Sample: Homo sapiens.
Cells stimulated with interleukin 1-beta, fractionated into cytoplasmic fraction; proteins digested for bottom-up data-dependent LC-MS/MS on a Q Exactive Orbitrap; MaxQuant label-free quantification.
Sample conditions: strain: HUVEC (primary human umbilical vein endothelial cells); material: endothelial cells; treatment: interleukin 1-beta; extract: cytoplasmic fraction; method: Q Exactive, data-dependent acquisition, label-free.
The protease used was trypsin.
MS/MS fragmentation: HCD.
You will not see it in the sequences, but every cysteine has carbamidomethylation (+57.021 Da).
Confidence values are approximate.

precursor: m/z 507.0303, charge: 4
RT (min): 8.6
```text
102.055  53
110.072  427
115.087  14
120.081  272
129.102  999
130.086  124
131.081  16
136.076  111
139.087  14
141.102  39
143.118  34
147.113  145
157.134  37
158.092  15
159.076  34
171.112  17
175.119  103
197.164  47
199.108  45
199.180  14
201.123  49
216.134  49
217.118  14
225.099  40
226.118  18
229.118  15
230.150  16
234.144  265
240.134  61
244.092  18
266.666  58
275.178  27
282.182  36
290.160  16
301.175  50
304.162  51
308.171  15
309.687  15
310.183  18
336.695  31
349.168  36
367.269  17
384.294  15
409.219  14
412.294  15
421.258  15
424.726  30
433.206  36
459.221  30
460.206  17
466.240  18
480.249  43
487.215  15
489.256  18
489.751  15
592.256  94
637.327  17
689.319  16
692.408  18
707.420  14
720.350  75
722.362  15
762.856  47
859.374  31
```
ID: KLGIHSALLDEKKDQDSK
Confidence: confident
PTMs: none
Formula: C87H149N25O30
Mass error: +0.9 ppm
Intensity explained: 65%
Precursor neutral mass: 2024.092 Da
Explained peaks: {"imm E": 102.055, "imm H": 110.072, "y1-H2O": 129.102, "y1-NH3": 130.086, "b3-H2O^2": 141.102, "y1": 147.113, "y2-H2O": 216.134, "y2-NH3": 217.118, "y2": 234.144, "b5-NH3^2": 266.666, "b5^2": 275.178, "b3-NH3": 282.182, "GIH internal": 308.171, "b6-H2O^2": 309.687, "b6-NH3^2": 310.183, "y3": 349.168, "a4": 384.294, "IHSA internal": 409.219, "b4": 412.294, "LGIH internal": 421.258, "y7^2": 424.726, "y4-H2O": 459.221, "y4-NH3": 460.206, "KDQD internal": 487.215, "y5": 592.256, "b7": 707.420, "y6": 720.350}